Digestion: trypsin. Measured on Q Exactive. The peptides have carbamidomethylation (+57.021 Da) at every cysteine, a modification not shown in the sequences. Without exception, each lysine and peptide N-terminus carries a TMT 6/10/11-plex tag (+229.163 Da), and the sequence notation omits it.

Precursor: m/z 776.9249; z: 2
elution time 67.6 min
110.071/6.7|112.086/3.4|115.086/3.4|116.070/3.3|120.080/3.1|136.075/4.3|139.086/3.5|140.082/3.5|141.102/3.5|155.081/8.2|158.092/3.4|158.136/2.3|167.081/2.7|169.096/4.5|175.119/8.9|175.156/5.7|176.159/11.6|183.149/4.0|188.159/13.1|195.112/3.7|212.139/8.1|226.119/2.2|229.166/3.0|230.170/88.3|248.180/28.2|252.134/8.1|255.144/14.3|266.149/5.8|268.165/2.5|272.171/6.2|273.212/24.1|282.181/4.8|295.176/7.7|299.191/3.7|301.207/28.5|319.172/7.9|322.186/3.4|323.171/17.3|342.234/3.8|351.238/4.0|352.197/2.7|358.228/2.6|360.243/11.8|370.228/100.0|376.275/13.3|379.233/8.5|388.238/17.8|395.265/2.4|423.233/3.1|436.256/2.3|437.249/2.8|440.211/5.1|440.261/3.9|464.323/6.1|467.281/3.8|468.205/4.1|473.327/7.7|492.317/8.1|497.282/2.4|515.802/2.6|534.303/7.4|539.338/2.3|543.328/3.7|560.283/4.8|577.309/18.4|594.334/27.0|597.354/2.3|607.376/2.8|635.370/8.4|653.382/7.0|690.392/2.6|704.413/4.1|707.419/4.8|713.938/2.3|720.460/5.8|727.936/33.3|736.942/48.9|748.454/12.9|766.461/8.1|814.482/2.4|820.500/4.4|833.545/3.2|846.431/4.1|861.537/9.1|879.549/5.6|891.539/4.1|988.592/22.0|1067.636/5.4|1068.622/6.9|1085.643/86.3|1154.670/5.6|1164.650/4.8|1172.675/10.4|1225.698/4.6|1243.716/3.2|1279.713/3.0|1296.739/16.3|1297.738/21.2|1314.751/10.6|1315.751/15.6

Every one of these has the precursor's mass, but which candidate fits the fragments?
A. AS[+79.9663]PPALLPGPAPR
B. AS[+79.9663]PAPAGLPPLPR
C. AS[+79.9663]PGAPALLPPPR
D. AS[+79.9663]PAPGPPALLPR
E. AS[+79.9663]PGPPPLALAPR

A, namely AS[+79.9663]PPALLPGPAPR. Number of matched b and y ions: 14 for A, 8 for B, 7 for C, 8 for D and 7 for E.

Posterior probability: 0.99
Assigned peaks: 112.086 (imm. R-NH3), 141.102 (int. PA-CO), 155.081 (int. PG), 158.092 (y1-NH3), 169.096 (int. PA), 175.119 (y1), 195.112 (int. PP), 226.119 (int. GPA), 230.170 (tag ion), 252.134 (int. PGP), 255.144 (y2-NH3), 266.149 (int. PPA), 268.165 (int. LPG), 272.171 (y2), 273.212 (a1), 282.181 (int. PAL), 301.207 (b1), 323.171 (int. PGPA), 370.228 (b2-H3PO4), 379.233 (int. PPAL), 395.265 (int. PALL), 423.233 (y4-NH3), 440.211 (a2), 440.261 (y4), 467.281 (b3-H3PO4), 468.205 (b2), 492.317 (int. PPALL), 497.282 (y5), 543.328 (y11^2), 577.309 (y6-NH3), 594.334 (y6), 635.370 (b5-H3PO4), 690.392 (y7-NH3), 707.419 (y7), 727.936 (parent-H3PO4^2), 748.454 (b6-H3PO4), 820.500 (y8), 846.431 (b6), 861.537 (b7-H3PO4), 891.539 (y9), 988.592 (y10), 1068.622 (y11-NH3), 1085.643 (y11), 1154.670 (y12-H3PO4)